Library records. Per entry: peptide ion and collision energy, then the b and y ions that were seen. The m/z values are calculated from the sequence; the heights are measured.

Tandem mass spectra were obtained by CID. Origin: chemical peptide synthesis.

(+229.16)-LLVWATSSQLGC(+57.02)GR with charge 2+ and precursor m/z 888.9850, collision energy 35
[343.254, 32.01] = b1
[449.193, 6.00] = y4
[456.338, 58.98] = b2
[555.407, 62.01] = b3
[562.277, 5.00] = y5
[690.335, 5.00] = y6
[717.862, 3.00] = y13++
[741.486, 29.00] = b4
[777.367, 11.00] = y7
[812.523, 29.00] = b5
[864.399, 18.01] = y8
[913.571, 11.00] = b6
[965.447, 38.99] = y9
[1000.603, 4.00] = b7
[1036.484, 54.98] = y10
[1087.635, 4.00] = b8
[1215.693, 6.00] = b9
[1222.563, 100.00] = y11
[1321.632, 40.99] = y12
[1328.778, 10.00] = b10
[1385.799, 6.00] = b11
[1434.716, 32.01] = y13
[1545.830, 1.00] = b12
[1602.851, 4.00] = b13

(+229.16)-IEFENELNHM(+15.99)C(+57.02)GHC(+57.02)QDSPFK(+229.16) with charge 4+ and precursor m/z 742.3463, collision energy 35
[310.702, 9.59] = y3++
[343.254, 2.74] = b1
[354.218, 2.74] = y4++
[376.276, 19.18] = y1
[472.297, 5.48] = b2
[523.344, 20.54] = y2
[537.902, 2.74] = y11+++
[555.776, 9.59] = y7++
[583.588, 5.48] = y12+++
[619.365, 13.70] = b3
[620.397, 100.00] = y3
[621.603, 35.62] = y13+++
[624.306, 4.11] = y8++
[652.816, 5.48] = y9++
[659.297, 6.85] = y14+++
[672.957, 5.48] = b14+++
[678.343, 36.99] = b9++
[702.312, 2.74] = y15+++
[707.429, 52.05] = y4
[715.643, 30.13] = b15+++
[732.832, 20.54] = y10++
[748.408, 26.03] = b4
[751.861, 6.85] = b10++
[753.985, 93.16] = b16+++
[782.996, 91.80] = b17+++
[806.349, 15.06] = y11++
[815.347, 9.59] = b18+++
[822.456, 27.39] = y5
[831.876, 5.48] = b11++
[832.363, 8.22] = y18+++
[860.387, 6.85] = b12++
[862.451, 8.22] = b5
[864.370, 8.22] = b19+++
[874.879, 9.59] = y12++
[875.377, 10.96] = y19+++
[928.917, 38.35] = b13++
[931.900, 20.54] = y13++
[950.514, 6.85] = y6
[988.442, 9.59] = y14++
[991.493, 21.92] = b6
[1008.932, 5.48] = b14++
[1052.964, 1.37] = y15++
[1104.578, 10.96] = b7
[1110.545, 2.74] = y7
[1130.475, 5.48] = b16++
[1174.506, 6.85] = y17++
[1218.620, 9.59] = b8

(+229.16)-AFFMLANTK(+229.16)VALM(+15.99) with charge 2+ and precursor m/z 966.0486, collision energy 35
[448.276, 5.26] = b2
[595.344, 7.89] = b3
[726.385, 10.53] = b4
[741.931, 28.96] = b9++
[791.465, 47.36] = b10++
[826.984, 71.04] = b11++
[839.469, 13.16] = b5
[883.526, 100.00] = b12++
[907.548, 2.63] = y6
[910.506, 10.53] = b6
[1021.591, 5.26] = y7
[1024.549, 5.26] = b7
[1092.628, 7.89] = y8
[1125.596, 2.63] = b8
[1205.713, 5.26] = y9
[1483.821, 2.63] = y11

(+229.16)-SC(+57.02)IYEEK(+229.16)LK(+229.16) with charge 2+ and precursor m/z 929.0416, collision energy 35
[317.202, 12.00] = b1
[376.276, 66.99] = y1
[477.233, 33.01] = b2
[488.334, 25.00] = y4++
[489.360, 35.01] = y2
[552.855, 10.00] = y5++
[590.317, 56.01] = b3
[634.387, 20.00] = y6++
[684.865, 54.98] = b7++
[690.929, 10.00] = y7++
[741.407, 31.01] = b8++
[753.380, 34.01] = b4
[770.944, 33.01] = y8++
[846.618, 58.01] = y3
[882.423, 95.02] = b5
[975.660, 68.02] = y4
[1011.465, 56.01] = b6
[1104.703, 39.99] = y5
[1267.766, 100.00] = y6
[1368.723, 73.00] = b7
[1380.850, 16.00] = y7
[1481.807, 93.02] = b8
[1540.881, 27.00] = y8

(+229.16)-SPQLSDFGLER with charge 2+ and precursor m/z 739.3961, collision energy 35
[317.202, 15.00] = b1
[474.267, 2.00] = y4
[542.314, 7.00] = b3
[581.299, 3.00] = y10++
[621.336, 100.00] = y5
[655.398, 8.00] = b4
[742.430, 1.00] = b5
[823.394, 7.00] = y7
[857.457, 81.01] = b6
[936.479, 6.00] = y8
[1004.525, 5.00] = b7
[1061.547, 6.00] = b8
[1064.537, 1.00] = y9
[1161.590, 34.01] = y10
[1174.631, 4.00] = b9
[1303.673, 9.00] = b10

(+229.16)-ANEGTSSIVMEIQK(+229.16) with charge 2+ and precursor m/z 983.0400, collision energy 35
[301.207, 9.00] = b1
[376.276, 46.00] = y1
[415.250, 20.00] = b2
[504.334, 56.01] = y2
[544.293, 52.00] = b3
[545.331, 11.00] = y7++
[601.314, 16.00] = b4
[617.418, 81.01] = y3
[702.362, 29.00] = b5
[746.461, 42.99] = y4
[789.394, 26.00] = b6
[832.940, 2.00] = y13++
[876.426, 58.01] = b7
[877.501, 100.00] = y5
[976.570, 13.00] = y6
[989.510, 37.01] = b8
[1088.578, 81.98] = b9
[1089.654, 54.00] = y7
[1176.686, 32.01] = y8
[1219.619, 37.99] = b10
[1263.718, 32.01] = y9
[1348.662, 72.02] = b11
[1364.766, 14.00] = y10
[1421.787, 56.01] = y11
[1461.746, 32.01] = b12
[1550.830, 9.00] = y12
[1589.804, 24.00] = b13
[1664.873, 18.01] = y13

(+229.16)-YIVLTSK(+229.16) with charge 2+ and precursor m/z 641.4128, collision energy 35
[376.276, 18.99] = y1
[393.234, 70.02] = b1
[445.300, 2.00] = y6++
[463.308, 38.99] = y2
[506.318, 79.00] = b2
[564.355, 70.02] = y3
[605.386, 77.98] = b3
[677.440, 83.98] = y4
[718.470, 49.00] = b4
[776.508, 100.00] = y5
[819.518, 27.00] = b5
[889.592, 77.00] = y6
[906.550, 8.00] = b6

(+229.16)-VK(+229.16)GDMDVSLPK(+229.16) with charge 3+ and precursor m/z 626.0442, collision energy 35
[237.168, 4.00] = y2++
[293.710, 3.00] = y3++
[329.239, 3.00] = b1
[343.752, 2.00] = b2++
[376.276, 11.00] = y1
[386.760, 1.00] = y5++
[429.776, 71.00] = b4++
[473.328, 91.99] = y2
[495.296, 6.00] = b5++
[552.810, 100.00] = b6++
[586.413, 8.00] = y3
[602.344, 36.01] = b7++
[645.860, 38.99] = b8++
[673.445, 21.00] = y4
[702.402, 41.99] = b9++
[750.928, 2.00] = b10++
[772.513, 30.00] = y5
[774.447, 7.00] = y10++
[858.545, 2.00] = b4
[887.540, 4.00] = y6
[1018.580, 17.00] = y7
[1104.612, 2.00] = b6
[1203.681, 1.00] = b7
[1290.713, 1.00] = b8
[1403.797, 2.00] = b9